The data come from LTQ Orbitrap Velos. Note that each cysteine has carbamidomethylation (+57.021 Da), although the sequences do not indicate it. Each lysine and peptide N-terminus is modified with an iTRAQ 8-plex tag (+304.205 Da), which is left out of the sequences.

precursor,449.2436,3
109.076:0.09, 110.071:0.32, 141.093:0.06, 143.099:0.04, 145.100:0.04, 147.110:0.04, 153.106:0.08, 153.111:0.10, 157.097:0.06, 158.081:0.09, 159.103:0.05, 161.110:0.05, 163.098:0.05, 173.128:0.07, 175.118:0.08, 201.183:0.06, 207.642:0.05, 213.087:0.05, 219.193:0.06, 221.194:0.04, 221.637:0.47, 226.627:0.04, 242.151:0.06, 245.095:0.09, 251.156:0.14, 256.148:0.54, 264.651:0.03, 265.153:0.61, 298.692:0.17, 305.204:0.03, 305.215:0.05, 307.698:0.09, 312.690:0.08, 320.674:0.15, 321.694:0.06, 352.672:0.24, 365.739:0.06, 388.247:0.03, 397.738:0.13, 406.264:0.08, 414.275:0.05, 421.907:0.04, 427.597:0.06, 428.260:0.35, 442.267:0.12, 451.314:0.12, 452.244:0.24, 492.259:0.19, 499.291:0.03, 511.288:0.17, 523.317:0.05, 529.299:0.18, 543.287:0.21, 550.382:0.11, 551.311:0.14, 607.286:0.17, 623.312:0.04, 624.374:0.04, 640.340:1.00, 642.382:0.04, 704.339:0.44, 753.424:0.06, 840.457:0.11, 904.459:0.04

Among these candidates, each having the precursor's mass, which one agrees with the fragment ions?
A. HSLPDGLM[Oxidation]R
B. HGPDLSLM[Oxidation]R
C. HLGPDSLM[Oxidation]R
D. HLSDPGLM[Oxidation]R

Option: A; peptide: HSLPDGLM[Oxidation]R. Count the b and y ions that match: 12 for A, 5 for B, 4 for C and 9 for D.

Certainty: almost certain, 99%
Peak labels: 175.12 y(1); 492.26 y(4); 607.29 y(5); 704.34 y(6); 352.67 y(6)^2; 904.46 y(8); 442.27 b(1); 221.64 b(1)^2; 529.30 b(2); 265.15 b(2)^2; 642.38 b(3); 321.69 b(3)^2; 428.26 y(4)-CH4SO; 543.29 y(5)-CH4SO; 640.34 y(6)-CH4SO; 320.67 y(6)-CH4SO^2; 753.42 y(7)-CH4SO; 840.46 y(8)-CH4SO; 511.29 b(2)-H2O; 256.15 b(2)-H2O^2; 624.37 b(3)-H2O; 312.69 b(3)-H2O^2; 414.28 a(1); 213.09 PD internal; 110.07 imm. H; 305.22 intact tag